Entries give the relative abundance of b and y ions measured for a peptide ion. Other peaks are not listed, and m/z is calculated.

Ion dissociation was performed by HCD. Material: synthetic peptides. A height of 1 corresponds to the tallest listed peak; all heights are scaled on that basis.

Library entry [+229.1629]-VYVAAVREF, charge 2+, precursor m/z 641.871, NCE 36
166.086 ... 0.080 = y1, 295.129 ... 0.020 = y2,
329.239 ... 0.560 = b1, 451.230 ... 0.090 = y3,
492.302 ... 0.420 = b2, 494.811 ... 0.440 = b7^2+,
550.298 ... 0.070 = y4, 559.332 ... 0.140 = b8^2+,
591.370 ... 0.490 = b3, 621.336 ... 0.100 = y5,
662.407 ... 0.810 = b4, 692.373 ... 0.270 = y6,
733.445 ... 1.000 = b5, 791.441 ... 0.290 = y7,
832.513 ... 0.290 = b6, 954.504 ... 0.900 = y8

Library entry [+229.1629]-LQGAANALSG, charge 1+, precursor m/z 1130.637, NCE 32
343.254 ... 0.330 = b1, 471.313 ... 0.460 = b2,
528.334 ... 0.330 = b3, 599.371 ... 0.670 = b4,
670.409 ... 0.500 = b5, 784.451 ... 0.970 = b6,
788.390 ... 0.040 = y9, 855.489 ... 1.000 = b7,
968.573 ... 0.680 = b8, 1055.605 ... 0.220 = b9

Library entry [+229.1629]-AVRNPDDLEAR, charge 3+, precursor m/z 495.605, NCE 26
175.119 ... 0.111 = y1, 246.156 ... 0.667 = y2,
278.692 ... 0.111 = b3^2+, 335.714 ... 0.167 = b4^2+,
408.198 ... 0.056 = y7^2+, 441.753 ... 0.278 = b6^2+,
488.283 ... 0.278 = y4, 499.267 ... 0.556 = b7^2+,
555.809 ... 0.056 = b8^2+, 603.310 ... 0.167 = y5,
620.330 ... 1.000 = b9^2+, 655.849 ... 0.111 = b10^2+,
815.389 ... 0.111 = y7

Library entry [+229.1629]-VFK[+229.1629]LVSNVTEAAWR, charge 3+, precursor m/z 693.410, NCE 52
175.119 ... 1.000 = y1, 329.239 ... 0.770 = b1,
361.198 ... 0.130 = y2, 417.286 ... 0.460 = b3^2+,
432.235 ... 0.090 = y3, 473.828 ... 0.360 = b4^2+,
476.307 ... 0.300 = b2, 503.272 ... 0.310 = y4,
523.362 ... 0.190 = b5^2+, 566.878 ... 0.150 = b6^2+,
623.900 ... 0.280 = b7^2+, 632.315 ... 0.040 = y5,
673.434 ... 0.040 = b8^2+, 733.363 ... 0.050 = y6,
832.431 ... 0.020 = y7, 833.565 ... 0.040 = b3,
946.474 ... 0.020 = y8, 946.649 ... 0.020 = b4,
1033.506 ... 0.040 = y9, 1132.575 ... 0.020 = y10,
1245.659 ... 0.020 = y11

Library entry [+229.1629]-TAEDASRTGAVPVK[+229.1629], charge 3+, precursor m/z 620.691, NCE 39
286.702 ... 0.240 = y3^2+, 331.218 ... 0.220 = b1,
336.236 ... 0.010 = y4^2+, 376.276 ... 0.640 = y1,
400.266 ... 0.010 = y6^2+, 402.255 ... 0.100 = b2,
475.344 ... 0.130 = y2, 480.751 ... 0.130 = b7^2+,
528.840 ... 0.020 = y8^2+, 531.298 ... 0.140 = b3,
559.786 ... 0.040 = b9^2+, 572.397 ... 1.000 = y3,
595.304 ... 0.110 = b10^2+, 607.875 ... 0.540 = y10^2+,
644.838 ... 0.080 = b11^2+, 646.325 ... 0.480 = b4,
665.388 ... 0.050 = y11^2+, 671.465 ... 0.080 = y4,
693.365 ... 0.030 = b12^2+, 717.362 ... 0.090 = b5,
729.909 ... 0.040 = y12^2+, 742.502 ... 0.020 = y5,
742.899 ... 0.020 = b13^2+, 765.428 ... 0.050 = y13^2+,
799.524 ... 0.050 = y6, 804.394 ... 0.060 = b6,
900.572 ... 0.040 = y7, 1288.669 ... 0.010 = b11

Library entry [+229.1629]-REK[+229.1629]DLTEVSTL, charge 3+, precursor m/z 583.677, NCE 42
132.102 ... 0.210 = y1, 233.150 ... 0.220 = y2,
386.271 ... 0.040 = b1, 436.790 ... 0.030 = b3^2+,
494.303 ... 0.530 = b4^2+, 515.314 ... 0.030 = b2,
550.845 ... 0.080 = b5^2+, 601.369 ... 0.140 = b6^2+,
665.890 ... 1.000 = b7^2+, 715.424 ... 0.160 = b8^2+,
758.940 ... 0.090 = b9^2+, 1330.773 ... 0.020 = b7

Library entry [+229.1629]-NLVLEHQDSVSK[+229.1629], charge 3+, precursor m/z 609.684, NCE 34
344.213 ... 0.100 = b1, 376.276 ... 0.280 = y1,
446.750 ... 0.030 = y6^2+, 457.297 ... 0.250 = b2,
463.308 ... 0.970 = y2, 468.279 ... 0.540 = b6^2+,
515.280 ... 0.280 = y7^2+, 532.309 ... 0.440 = b7^2+,
556.366 ... 0.500 = b3, 562.376 ... 0.300 = y3,
579.801 ... 0.030 = y8^2+, 589.822 ... 0.620 = b8^2+,
633.338 ... 0.220 = b9^2+, 636.343 ... 0.020 = y9^2+,
649.408 ... 0.630 = y4, 669.450 ... 0.460 = b4,
682.872 ... 0.030 = b10^2+, 726.388 ... 0.030 = b11^2+,
764.435 ... 0.780 = y5, 798.492 ... 1.000 = b5,
892.494 ... 0.290 = y6, 935.551 ... 0.120 = b6,
1029.553 ... 0.030 = y7